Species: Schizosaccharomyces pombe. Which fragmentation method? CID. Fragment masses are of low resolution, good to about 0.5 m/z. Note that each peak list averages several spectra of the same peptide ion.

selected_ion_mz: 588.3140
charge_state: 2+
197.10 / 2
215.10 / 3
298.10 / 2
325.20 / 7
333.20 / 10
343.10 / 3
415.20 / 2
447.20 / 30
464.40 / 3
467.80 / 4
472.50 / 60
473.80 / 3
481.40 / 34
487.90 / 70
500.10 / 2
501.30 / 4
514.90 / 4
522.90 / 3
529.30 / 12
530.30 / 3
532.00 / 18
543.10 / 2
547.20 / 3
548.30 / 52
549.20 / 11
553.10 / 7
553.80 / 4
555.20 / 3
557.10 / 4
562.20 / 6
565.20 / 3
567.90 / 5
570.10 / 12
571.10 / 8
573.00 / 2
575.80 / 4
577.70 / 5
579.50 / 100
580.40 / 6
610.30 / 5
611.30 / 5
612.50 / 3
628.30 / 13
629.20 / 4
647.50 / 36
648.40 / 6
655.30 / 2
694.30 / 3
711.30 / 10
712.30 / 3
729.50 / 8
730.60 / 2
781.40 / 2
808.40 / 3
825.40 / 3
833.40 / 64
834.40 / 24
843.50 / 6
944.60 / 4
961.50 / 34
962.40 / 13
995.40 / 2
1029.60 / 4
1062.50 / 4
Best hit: ITQWVTNWK
Reliability: almost certain, 99%
Other candidates: -
Formula: C56H82N14O14; Calculated monoisotopic mass: 1174.6135 Da; Matched intensity: 74%; Bonds covered: 8 of 8; Protein's organism: Schizosaccharomyces pombe; Order not shown by the fragments: none
Explained peaks: 333.20: y(2) | 447.20: y(3) | 548.30: y(4) | 647.50: y(5) | 833.40: y(6) | 961.50: y(7) | 481.40: y(7)(2+) | 1062.50: y(8) | 532.00: y(8)(2+) | 215.10: b(2) | 529.30: b(4) | 628.30: b(5) | 729.50: b(6) | 843.50: b(7) | 1029.60: b(8) | 472.50: y(7)-H2O(2+) | 197.10: b(2)-H2O | 325.20: b(3)-H2O | 610.30: b(5)-H2O | 711.30: b(6)-H2O | 825.40: b(7)-H2O | 501.30: a(4) | 579.50: p-H2O(2+) | 549.20: y(4) isotope | 629.20: b(5) isotope | 648.40: y(5) isotope | 730.60: b(6) isotope | 834.40: y(6) isotope | 962.40: y(7) isotope